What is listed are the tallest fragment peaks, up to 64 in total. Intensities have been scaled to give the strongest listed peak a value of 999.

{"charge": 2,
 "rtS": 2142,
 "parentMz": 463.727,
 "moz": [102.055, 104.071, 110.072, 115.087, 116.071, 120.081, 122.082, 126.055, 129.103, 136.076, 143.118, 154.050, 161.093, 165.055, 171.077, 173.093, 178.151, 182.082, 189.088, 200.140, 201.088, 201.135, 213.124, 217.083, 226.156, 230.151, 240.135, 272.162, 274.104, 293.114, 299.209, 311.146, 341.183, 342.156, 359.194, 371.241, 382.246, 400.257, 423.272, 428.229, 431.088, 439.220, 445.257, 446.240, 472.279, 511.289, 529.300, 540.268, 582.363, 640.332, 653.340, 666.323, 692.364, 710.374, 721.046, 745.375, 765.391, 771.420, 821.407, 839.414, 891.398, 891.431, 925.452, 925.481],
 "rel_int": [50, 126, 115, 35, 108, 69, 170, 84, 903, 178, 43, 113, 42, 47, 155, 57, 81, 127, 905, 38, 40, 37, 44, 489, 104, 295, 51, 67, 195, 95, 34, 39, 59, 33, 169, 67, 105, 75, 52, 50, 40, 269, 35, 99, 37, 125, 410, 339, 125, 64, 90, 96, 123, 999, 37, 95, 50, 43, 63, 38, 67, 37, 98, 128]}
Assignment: SEGLTKEY (confident)
PTMs: none; Explained intensity: 52%; Backbone bonds with an ion: 6 of 7; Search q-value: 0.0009; From protein: B-cell receptor-associated protein 31 (BCAP31, P51572); Organism: Homo sapiens; Stretches of unproven order: K6-E7
Peaks accounted for: 102.055 = imm E; 136.076 = imm Y; 182.082 = y1+; 189.088 = a2+; 217.083 = b2+; 230.151 = TK internal; 272.162 = GLT internal; 274.104 = b3+; 293.114 = y2-H2O+; 341.183 = TKE-H2O internal; 359.194 = TKE internal; 400.257 = GLTK internal; 439.220 = y3+; 472.279 = LTKE internal; 540.268 = y4+; 692.364 = y6-H2O+; 710.374 = y6+; 745.375 = b7+; 821.407 = y7-H2O+; 839.414 = y7+

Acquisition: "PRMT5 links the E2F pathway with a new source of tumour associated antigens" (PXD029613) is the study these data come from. The sample comes from Homo sapiens. Immunopeptidomics of HLA class I peptides from HCT116 colon cancer cells treated with the PRMT5 inhibitor T1-44 or DMSO vehicle. The aim is to find retained-intron-derived peptides presented on MHC class I after PRMT5 inhibition. Sample details: strain: HCT116; material: colon cancer cells. No protease was added before measurement. The instrument used was Orbitrap Fusion Lumos.